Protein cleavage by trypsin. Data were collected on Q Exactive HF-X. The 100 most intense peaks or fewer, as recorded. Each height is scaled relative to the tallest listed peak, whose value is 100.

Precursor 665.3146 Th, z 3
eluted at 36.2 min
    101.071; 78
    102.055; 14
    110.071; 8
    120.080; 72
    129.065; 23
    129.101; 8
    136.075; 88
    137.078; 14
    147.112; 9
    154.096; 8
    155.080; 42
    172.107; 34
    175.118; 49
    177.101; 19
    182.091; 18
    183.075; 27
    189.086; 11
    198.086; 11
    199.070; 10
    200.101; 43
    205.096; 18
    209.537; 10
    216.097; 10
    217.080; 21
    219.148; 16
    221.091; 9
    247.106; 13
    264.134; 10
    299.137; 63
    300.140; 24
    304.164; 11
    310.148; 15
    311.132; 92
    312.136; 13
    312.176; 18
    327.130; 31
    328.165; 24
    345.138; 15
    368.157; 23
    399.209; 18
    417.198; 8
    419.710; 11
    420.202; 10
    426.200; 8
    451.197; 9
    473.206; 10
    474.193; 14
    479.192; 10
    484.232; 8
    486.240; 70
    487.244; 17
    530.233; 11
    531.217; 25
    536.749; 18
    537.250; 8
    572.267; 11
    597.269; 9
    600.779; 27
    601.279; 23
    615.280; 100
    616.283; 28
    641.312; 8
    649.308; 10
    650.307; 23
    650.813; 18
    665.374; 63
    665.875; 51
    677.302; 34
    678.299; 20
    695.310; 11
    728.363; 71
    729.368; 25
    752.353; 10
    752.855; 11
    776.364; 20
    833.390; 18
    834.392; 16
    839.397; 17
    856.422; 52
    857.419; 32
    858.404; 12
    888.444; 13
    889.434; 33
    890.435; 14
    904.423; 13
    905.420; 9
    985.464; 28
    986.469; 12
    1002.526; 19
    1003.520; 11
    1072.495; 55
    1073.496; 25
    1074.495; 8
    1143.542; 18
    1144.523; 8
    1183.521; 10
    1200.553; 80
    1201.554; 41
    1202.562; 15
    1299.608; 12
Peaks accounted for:
- 101.071: a1
- 102.055: immonium E
- 110.071: immonium H
- 120.080: immonium F
- 129.065: internal GA
- 136.075: immonium Y
- 137.078: immonium Y iso1
- 172.107: a2
- 175.118: y1
- 177.101: internal GF-CO
- 182.091: b2-H2O
- 183.075: b2-NH3
- 189.086: internal SE-CO
- 198.086: internal GAS-H2O
- 199.070: internal SE-H2O
- 200.101: b2
- 205.096: internal GF
- 216.097: internal GAS
- 217.080: internal SE
- 221.091: internal YG
- 299.137: y5-H2O 2+
- 304.164: internal GFV
- 310.148: b3-H2O
- 311.132: b3-NH3
- 312.136: b3-NH3 iso1
- 312.176: y2
- 327.130: internal SEQ-H2O
- 345.138: internal SEQ
- 368.157: internal YGF
- 399.209: y3
- 417.198: internal LESS
- 419.710: y7-H2O 2+
- 420.202: y7-NH3 2+
- 473.206: b4-H2O
- 474.193: b4-NH3
- 484.232: y8-H2O 2+
- 486.240: y4
- 487.244: y4 iso1
- 530.233: b5-H2O
- 531.217: b5-NH3
- 536.749: y9 2+
- 537.250: y9 2+ iso1
- 572.267: y10 2+
- 597.269: y5-H2O
- 600.779: y11 2+
- 601.279: y11 2+ iso1
- 615.280: y5
- 616.283: y5 iso1
- 641.312: y12-H2O 2+
- 650.307: y12 2+
- 650.813: y12 2+ iso1
- 677.302: b6-H2O
- 695.310: b6
- 728.363: y6
- 729.368: y6 iso1
- 752.353: y14 2+
- 752.855: y14 2+ iso1
- 776.364: b7-H2O
- 833.390: b8-H2O
- 834.392: b8-H2O iso1
- 839.397: y7-NH3
- 856.422: y7
- 857.419: y7 iso1
- 904.423: b9-H2O
- 905.420: b9-H2O iso1
- 985.464: y8
- 986.469: y8 iso1
- 1072.495: y9
- 1073.496: y9 iso1
- 1074.495: y9 iso2
- 1143.542: y10
- 1183.521: y11-NH3
- 1200.553: y11
- 1201.554: y11 iso1
- 1202.562: y11 iso2
- 1299.608: y12
Rank 1: QAQYGFVGASEQLESSHR
Match probability: 99%
Could also be: none
Mods: none
Calculated monoisotopic mass: 1992.9290 Da
Bond coverage: 14 of 17
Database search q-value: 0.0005
Precursor neutral mass: 1992.922 Da
Order taken from the database: Q1-A2, Q3-Y4, G5-F6